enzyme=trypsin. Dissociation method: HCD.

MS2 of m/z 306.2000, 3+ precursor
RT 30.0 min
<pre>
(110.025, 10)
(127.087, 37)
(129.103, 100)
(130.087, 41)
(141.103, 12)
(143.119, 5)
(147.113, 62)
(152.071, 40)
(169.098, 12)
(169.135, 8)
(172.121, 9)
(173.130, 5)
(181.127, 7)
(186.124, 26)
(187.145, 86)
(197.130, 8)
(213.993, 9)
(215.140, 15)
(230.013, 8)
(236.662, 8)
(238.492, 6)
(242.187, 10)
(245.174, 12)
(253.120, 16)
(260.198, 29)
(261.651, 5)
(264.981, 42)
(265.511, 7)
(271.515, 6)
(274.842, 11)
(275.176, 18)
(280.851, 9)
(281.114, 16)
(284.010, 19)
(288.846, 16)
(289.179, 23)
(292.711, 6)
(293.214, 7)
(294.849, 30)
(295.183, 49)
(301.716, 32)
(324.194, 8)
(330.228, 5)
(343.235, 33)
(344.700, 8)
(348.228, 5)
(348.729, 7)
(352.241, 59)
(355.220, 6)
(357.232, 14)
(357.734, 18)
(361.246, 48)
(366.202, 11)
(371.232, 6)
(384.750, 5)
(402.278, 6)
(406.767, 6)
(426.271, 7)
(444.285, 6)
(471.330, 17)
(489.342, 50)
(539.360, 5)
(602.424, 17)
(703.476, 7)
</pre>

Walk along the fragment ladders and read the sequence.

Precursor neutral mass is 915.578 Da (m/z 306.2000, charge state 3+).

y ions: C-terminus first, starting mass water plus a proton (19.018):
y1 147.113: +128.095 = K
y2 260.198: +113.085 = L/I
y3 361.246: +101.048 = T
y4 489.342: +128.096 = K
y5 602.424: +113.082 = L/I
y6 703.476: +101.052 = T
Between the last y ion and the whole peptide (MH+): 213.11 = possibly G + R, or N + V (order not shown)

Sequence with mass gaps: <213.11>TLKTLK. L is written for L/I.

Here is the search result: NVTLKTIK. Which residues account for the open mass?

The gap of 213.11 is NV, calculated 213.111.
The whole peptide comes to 915.575 Da, against 915.578 measured.

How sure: confident
Marked peaks: 129.103 = y1-H2O, 130.087 = y1-NH3, 147.113 = y1, 172.121 = y3-H2O²⁺, 181.127 = y3²⁺, 186.124 = a2, 236.662 = y4-NH3²⁺, 242.187 = y2-H2O, 245.174 = y4²⁺, 260.198 = y2, 292.711 = y5-H2O²⁺, 301.716 = y5²⁺, 343.235 = y3-H2O, 352.241 = y6²⁺, 361.246 = y3, 444.285 = int(TLKT), 471.330 = y4-H2O, 489.342 = y4, 602.424 = y5, 703.476 = y6